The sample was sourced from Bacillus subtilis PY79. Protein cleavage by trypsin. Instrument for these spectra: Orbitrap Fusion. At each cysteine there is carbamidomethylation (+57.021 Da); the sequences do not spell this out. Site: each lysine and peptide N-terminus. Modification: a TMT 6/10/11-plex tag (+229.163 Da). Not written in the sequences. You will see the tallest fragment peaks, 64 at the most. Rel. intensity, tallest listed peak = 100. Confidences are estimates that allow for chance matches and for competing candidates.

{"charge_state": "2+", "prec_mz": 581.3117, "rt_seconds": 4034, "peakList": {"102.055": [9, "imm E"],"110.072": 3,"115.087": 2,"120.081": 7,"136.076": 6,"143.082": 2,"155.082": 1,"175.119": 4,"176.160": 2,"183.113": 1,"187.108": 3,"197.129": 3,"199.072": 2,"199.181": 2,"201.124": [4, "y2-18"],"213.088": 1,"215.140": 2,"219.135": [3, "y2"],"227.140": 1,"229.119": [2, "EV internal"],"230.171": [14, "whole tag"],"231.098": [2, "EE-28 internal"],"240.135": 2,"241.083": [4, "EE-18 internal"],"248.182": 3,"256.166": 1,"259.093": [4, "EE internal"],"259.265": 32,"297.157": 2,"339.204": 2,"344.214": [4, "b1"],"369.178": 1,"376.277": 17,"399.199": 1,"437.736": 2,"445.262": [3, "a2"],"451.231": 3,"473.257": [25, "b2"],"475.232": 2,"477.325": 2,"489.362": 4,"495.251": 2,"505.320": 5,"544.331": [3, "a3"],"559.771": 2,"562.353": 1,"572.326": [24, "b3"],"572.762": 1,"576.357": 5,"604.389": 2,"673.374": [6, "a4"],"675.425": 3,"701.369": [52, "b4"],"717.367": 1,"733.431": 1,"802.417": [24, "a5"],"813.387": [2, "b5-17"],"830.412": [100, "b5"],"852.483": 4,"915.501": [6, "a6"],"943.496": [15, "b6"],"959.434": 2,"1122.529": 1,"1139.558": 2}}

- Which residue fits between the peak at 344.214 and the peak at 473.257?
  The gap is 129.043, which matches glutamate (E), residue mass 129.043.

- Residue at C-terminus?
  It is serine (S).

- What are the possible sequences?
  NEVEELLS (prob. 98%)

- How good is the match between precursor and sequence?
  Theory gives m/z 581.3137; the error is then -3.4 ppm.

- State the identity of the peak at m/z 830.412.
  At m/z 830.412: b5, corresponding to the first 5 residues (NEVEE), charge 1+.

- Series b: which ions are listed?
  b1, b2, b3, b4, b5 and b6.